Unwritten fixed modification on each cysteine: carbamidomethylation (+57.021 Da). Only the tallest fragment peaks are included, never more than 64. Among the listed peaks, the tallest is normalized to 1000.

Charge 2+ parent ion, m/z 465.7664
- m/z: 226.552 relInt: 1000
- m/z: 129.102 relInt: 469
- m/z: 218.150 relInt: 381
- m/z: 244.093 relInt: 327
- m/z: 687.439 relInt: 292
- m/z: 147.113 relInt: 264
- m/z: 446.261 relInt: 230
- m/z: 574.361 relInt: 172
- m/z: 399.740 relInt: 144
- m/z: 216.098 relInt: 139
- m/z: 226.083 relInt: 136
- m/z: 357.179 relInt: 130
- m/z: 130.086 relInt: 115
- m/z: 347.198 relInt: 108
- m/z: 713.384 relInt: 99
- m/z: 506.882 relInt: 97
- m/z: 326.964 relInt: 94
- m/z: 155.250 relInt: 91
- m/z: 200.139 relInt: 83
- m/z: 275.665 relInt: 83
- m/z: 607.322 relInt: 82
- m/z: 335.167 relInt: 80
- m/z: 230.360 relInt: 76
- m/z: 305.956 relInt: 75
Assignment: NELKVEAK 99%
Modifications: none
Chemical formula: C40H71N11O14
Calculated monoisotopic mass: 929.5182 Da
Intensity explained: 63%
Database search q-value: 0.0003
From protein: BMP family ABC transporter substrate-binding protein (CBS1_08005, A0ABX5QT34)
Taxon: Fervidobacterium changbaicum
Specificity: one end was not made by the enzyme
Residues whose order the peaks leave open: N1-E2, V5-E6
Marked peaks:
y1: 147.113
y2: 218.150
y4: 446.261
y5: 574.361
y6: 687.439
b2: 244.093
b3: 357.179
b6: 713.384
y1-H2O: 129.102
y1-NH3: 130.086
y2-H2O: 200.139
y7-H2O^2: 399.740
b2-H2O: 226.083
a2: 216.098

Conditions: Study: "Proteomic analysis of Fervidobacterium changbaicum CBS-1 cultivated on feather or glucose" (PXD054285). The biological material was derived from Fervidobacterium changbaicum. The protease here was trypsin. Instrument = Orbitrap Exploris 480.